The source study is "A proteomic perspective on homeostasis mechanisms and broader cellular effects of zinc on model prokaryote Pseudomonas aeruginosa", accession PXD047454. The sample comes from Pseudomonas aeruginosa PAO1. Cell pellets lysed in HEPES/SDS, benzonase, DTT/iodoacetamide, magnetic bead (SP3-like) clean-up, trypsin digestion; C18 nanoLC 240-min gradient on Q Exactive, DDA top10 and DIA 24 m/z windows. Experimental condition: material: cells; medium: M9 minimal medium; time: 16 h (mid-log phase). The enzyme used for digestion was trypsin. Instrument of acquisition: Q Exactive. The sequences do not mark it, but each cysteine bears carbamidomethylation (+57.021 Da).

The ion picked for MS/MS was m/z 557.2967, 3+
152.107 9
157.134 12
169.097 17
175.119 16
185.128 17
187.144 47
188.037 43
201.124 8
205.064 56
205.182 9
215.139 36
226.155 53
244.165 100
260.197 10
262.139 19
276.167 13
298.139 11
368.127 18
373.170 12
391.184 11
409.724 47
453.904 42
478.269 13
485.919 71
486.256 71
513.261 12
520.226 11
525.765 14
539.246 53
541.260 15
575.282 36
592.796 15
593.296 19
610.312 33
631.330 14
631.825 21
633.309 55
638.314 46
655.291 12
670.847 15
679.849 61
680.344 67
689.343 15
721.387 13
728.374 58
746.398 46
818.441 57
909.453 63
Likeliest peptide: LTPPASGEVPKDYAPK
Confidence: almost certain, 99%
Other contenders: none found
Elemental formula: C76H120N18O24
Theoretical neutral mass: 1668.8723 Da
Error: -2.4 ppm
Explained intensity: 57%
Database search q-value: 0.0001
Protein match: Z-ring associated protein G (PA4441, Q9HVX4)
Protein positions: 115-130
Protein's organism: Pseudomonas aeruginosa
Measured neutral mass: 1668.868 Da
Residues the ladder does not order: L1-T2, A5-V9, Y13-A14, P15-K16
Peak assignments:
152.107 9 none
157.134 12 none
169.097 17 none
175.119 16 none
185.128 17 none
187.144 47 a2
188.037 43 none
201.124 8 none
205.064 56 none
205.182 9 none
215.139 36 b2
226.155 53 y2-H2O
244.165 100 y2
260.197 10 none
262.139 19 none
276.167 13 none
298.139 11 none
368.127 18 none
373.170 12 SGEV internal
391.184 11 none
409.724 47 y7++
453.904 42 none
478.269 13 y4
485.919 71 y14+++
486.256 71 y14+++ isotope
513.261 12 none
520.226 11 none
525.765 14 none
539.246 53 PPASGE internal
541.260 15 PASGEV internal
575.282 36 y5-H2O
592.796 15 none
593.296 19 y5
610.312 33 none
631.330 14 y12++
631.825 21 none
633.309 55 none
638.314 46 none
655.291 12 none
670.847 15 y13-H2O++
679.849 61 y13++
680.344 67 y13++ isotope
689.343 15 none
721.387 13 y6
728.374 58 y14++
746.398 46 none
818.441 57 y7
909.453 63 none